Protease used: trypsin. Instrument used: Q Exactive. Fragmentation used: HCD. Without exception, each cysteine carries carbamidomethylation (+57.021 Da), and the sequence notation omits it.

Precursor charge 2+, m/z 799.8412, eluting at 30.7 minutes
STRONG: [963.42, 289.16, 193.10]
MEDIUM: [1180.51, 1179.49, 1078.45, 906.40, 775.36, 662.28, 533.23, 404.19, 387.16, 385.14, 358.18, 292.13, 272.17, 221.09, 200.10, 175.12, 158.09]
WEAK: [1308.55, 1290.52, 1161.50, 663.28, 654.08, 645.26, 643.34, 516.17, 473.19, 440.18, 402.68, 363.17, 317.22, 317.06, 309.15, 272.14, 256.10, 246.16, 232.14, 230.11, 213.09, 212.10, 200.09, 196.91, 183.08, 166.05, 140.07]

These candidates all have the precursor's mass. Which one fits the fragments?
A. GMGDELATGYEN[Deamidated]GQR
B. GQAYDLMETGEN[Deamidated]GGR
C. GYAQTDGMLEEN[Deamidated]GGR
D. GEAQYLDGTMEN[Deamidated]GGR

C.

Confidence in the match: confident
Identified fragments: 158.09 [y1-NH3] | 175.12 [y1] | 193.10 [a2] | 200.10 [internal AQ] | 212.10 [internal QT-H2O] | 221.09 [b2] | 230.11 [internal QT] | 232.14 [y2] | 289.16 [y3] | 292.13 [b3] | 363.17 [internal YAQ] | 387.16 [y4-NH3] | 404.19 [y4] | 533.23 [y5] | 662.28 [y6] | 775.36 [y7] | 906.40 [y8] | 963.42 [y9] | 1078.45 [y10] | 1179.49 [y11] | 1290.52 [y12-NH3]